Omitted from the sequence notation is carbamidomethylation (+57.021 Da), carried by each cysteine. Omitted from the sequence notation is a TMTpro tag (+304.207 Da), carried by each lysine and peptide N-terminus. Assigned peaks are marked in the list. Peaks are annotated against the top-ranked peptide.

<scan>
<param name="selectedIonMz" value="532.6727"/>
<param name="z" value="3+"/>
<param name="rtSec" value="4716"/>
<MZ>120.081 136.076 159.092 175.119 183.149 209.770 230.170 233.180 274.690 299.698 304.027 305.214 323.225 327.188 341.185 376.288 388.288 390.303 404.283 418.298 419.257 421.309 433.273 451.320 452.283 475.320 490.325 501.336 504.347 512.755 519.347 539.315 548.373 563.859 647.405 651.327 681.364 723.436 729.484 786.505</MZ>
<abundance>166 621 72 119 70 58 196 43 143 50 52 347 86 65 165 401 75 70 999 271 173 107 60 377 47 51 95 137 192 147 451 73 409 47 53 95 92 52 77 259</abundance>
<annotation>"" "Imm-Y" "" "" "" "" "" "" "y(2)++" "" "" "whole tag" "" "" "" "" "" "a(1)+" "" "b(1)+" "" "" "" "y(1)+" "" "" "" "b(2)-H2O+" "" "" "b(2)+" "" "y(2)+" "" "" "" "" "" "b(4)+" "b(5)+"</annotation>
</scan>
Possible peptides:
1. LTPIGYVPK	99%
Mods: only the fixed ones
Chemical formula: C64[13C]14H128N12[15N]4O18
Protein match: Phosphoenolpyruvate carboxykinase, cytosolic [GTP] (Pck1, P07379)
Location: 552-560

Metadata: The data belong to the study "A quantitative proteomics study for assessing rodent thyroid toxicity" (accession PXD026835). The sample analysed here came from Rattus norvegicus. Sample details: strain: Wistar (RjHan:WI), male; material: liver; fraction: 1. The peptides come from proteins digested with trypsin. Instrument: Q Exactive HF (fragmentation by HCD).